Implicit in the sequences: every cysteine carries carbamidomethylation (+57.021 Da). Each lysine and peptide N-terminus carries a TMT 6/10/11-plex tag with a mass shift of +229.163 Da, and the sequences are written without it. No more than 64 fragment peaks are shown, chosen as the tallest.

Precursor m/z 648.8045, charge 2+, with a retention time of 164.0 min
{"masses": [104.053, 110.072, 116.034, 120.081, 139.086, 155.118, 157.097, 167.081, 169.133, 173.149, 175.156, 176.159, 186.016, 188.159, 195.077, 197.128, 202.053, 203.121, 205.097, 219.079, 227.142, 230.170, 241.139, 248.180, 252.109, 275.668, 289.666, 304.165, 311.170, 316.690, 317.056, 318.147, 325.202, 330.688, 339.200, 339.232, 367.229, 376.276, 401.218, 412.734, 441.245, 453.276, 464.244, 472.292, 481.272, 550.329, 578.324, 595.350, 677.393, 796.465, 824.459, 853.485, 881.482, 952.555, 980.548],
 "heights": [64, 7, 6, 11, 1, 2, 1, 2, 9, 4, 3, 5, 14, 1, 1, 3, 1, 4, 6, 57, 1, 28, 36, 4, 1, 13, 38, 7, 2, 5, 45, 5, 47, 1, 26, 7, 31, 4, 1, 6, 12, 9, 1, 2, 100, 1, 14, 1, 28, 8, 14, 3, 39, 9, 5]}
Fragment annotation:
186.016 → y1
317.056 → y2
367.229 → b1
481.272 → b2
578.324 → b3
677.393 → b4
339.200 → b4++
824.459 → b5
412.734 → b5++
881.482 → b6
441.245 → b6++
980.548 → b7
219.079 → y2-H3PO4
318.147 → y3-H3PO4
464.244 → b2-NH3
330.688 → b4-NH3++
339.232 → a1
453.276 → a2
550.329 → a3
796.465 → a5
853.485 → a6
952.555 → a7
157.097 → internal-GV
169.133 → internal-PV-CO
197.128 → internal-PV
205.097 → internal-FG
304.165 → internal-VFG
311.170 → internal-NPV
401.218 → internal-PVFG
104.053 → Imm-M
110.072 → Imm-H
120.081 → Imm-F
230.170 → intact tag
Likeliest peptide: HNPVFGVMS[Phospho], very strong
PTMs: phosphorylation on S9
Monoisotopic mass: 1295.5936 Da
Error: +0.6 ppm
Matched intensity: 76%
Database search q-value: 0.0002

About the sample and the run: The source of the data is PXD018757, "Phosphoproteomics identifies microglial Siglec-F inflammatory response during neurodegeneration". Sample from Mus musculus. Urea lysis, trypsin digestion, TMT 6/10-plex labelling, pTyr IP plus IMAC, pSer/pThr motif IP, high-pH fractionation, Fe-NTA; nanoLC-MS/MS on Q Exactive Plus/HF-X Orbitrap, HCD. Experimental condition: method: TMT labelled, phosphopeptide enrichment, LC-MS/MS. The protease here was trypsin. The fragmentation method was HCD.